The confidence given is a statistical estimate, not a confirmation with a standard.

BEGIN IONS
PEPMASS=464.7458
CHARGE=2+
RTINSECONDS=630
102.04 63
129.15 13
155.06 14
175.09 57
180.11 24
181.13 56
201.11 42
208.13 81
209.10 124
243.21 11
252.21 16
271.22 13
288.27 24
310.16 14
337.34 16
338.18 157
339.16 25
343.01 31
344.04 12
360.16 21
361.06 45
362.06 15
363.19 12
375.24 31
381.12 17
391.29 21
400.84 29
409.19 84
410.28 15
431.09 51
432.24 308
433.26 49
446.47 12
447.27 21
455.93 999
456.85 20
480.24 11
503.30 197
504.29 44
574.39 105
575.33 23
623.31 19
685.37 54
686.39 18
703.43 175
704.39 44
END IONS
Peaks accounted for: y1 at 175.09; y2 at 288.27; y3 at 375.24; y4 at 432.24; y5 at 503.30; y6 at 574.39; y7 at 703.43; y8²⁺ at 400.84; y7-H2O at 685.37; b2-H2O at 208.13; b2-NH3 at 209.10; b3-NH3 at 338.18; b4-NH3 at 409.19; parent-H2O²⁺ at 455.93; b4-NH3+i at 410.28; y4+i at 433.26; y5+i at 504.29; y6+i at 575.33; y7+i at 704.39
Best match: QPEAAGSIR (secure)
Chemical formula: C38H65N13O14
Mass error: -0.4 ppm
Intensity explained: 80%
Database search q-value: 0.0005
Neutral mass: 927.477 Da

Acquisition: Sample details: organism: Ruminiclostridium cellulolyticum + Desulfovibrio vulgaris + Methanospirillum hungatei + Methanosaeta concilii; strain: H10 + Hildenborough + JF-1 + GP6; material: cells (quad-culture cell pellet); medium: modified VM medium with 10 g/L cellulose. Digestion: trypsin. Peptides were fragmented with HCD and the spectra were recorded on LTQ Orbitrap Elite. Expect fragment mass errors of up to 0.5 m/z.